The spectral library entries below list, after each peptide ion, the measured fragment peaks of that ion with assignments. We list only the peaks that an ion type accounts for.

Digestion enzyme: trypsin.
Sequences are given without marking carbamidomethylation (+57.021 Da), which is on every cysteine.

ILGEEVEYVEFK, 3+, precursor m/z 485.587
<pre>
[130.091,33%] y1-NH3
[199.185,53%] a2
[227.183,24%] b2
[284.200,21%] b3
[294.181,100%] y2
[316.111,26%] internal-GEE
[358.158,26%] internal-EEV
[392.177,54%] internal-VEY
[405.222,54%] y3-H2O
[413.241,24%] b4
[415.179,20%] internal-GEEV
[423.233,43%] y3
[429.201,30%] internal-LGEE
[522.286,46%] y4
[685.348,60%] y5
[796.378,26%] y6-H2O
[814.369,23%] y6
</pre>
P(correct): 99%

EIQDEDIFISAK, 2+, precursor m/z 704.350
<pre>
[147.117,37%] y1
[201.126,22%] y2-NH3
[215.142,74%] a2
[218.158,34%] y2
[225.127,26%] b2-H2O
[305.185,100%] y3
[353.177,31%] b3-H2O
[360.107,74%] internal-DED
[376.186,17%] internal-DIF
[418.264,29%] y4
[473.182,25%] internal-DEDI
[565.331,36%] y5
[678.404,20%] y6
[730.272,14%] b6
[922.470,18%] y8
[1037.507,17%] y9
[1148.509,14%] y10-NH3
</pre>
P(correct): 99%